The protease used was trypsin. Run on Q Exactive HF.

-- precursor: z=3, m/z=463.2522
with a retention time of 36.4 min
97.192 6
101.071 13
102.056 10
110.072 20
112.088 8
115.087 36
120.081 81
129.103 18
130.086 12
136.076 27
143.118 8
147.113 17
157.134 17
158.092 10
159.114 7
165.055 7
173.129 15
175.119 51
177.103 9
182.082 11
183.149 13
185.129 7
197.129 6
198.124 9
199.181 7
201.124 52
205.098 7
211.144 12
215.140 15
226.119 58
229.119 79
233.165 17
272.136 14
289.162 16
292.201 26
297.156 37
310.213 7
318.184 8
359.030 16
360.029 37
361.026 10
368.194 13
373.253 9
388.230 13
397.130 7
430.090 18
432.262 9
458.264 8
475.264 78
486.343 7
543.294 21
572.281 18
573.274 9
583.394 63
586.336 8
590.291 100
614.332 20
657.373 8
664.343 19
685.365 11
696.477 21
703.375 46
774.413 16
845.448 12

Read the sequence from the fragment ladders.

Precursor neutral mass is 1386.735 Da (m/z 463.2522, charge state 3+).

Reading the y ions from the C-terminus, with water plus a proton (19.018) as the start:
y1 175.119: +156.101 = R
y2 289.162: +114.043 = N
y3 388.230: +99.068 = V
y4 475.264: +87.034 = S
y5 590.291: +115.027 = D
y6 703.375: +113.084 = L/I
y7 774.413: +71.038 = A
y8 845.448: +71.035 = A
Last y ion to whole peptide (MH+): 542.29 = an unresolved gap

b series | from N-terminus | start H+ (1.007):
b2 205.098: +204.091 = a gap that could be F + G
b3 318.184: +113.086 = L/I
b5 543.294: +225.110 = a gap that could be P + Q
b6 614.332: +71.038 = A
b7 685.365: +71.033 = A

Result: [204.091]L[225.110]AALDSVNR, incomplete where a mass is shown. I and L are not distinguished.

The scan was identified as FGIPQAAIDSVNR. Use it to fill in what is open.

FG accounts for the 204.091 gap (calc. 204.090).
PQ accounts for the 225.110 gap (calc. 225.111).
Whole peptide: calculated 1386.726 Da, measured 1386.735.

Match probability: 99%
Peak assignments:
175.119 → y1+
289.162 → y2+
388.230 → y3+
475.264 → y4+
590.291 → y5+
703.375 → y6+
774.413 → y7+
845.448 → y8+
205.098 → b2+
318.184 → b3+
543.294 → b5+
614.332 → b6+
685.365 → b7+
158.092 → y1-NH3+
272.136 → y2-NH3+
572.281 → y5-H2O+
177.103 → a2+
586.336 → a6+
657.373 → a7+
297.156 → int. PQA
368.194 → int. PQAA
101.071 → imm(Q)
112.088 → imm(R-NH3)
120.081 → imm(F)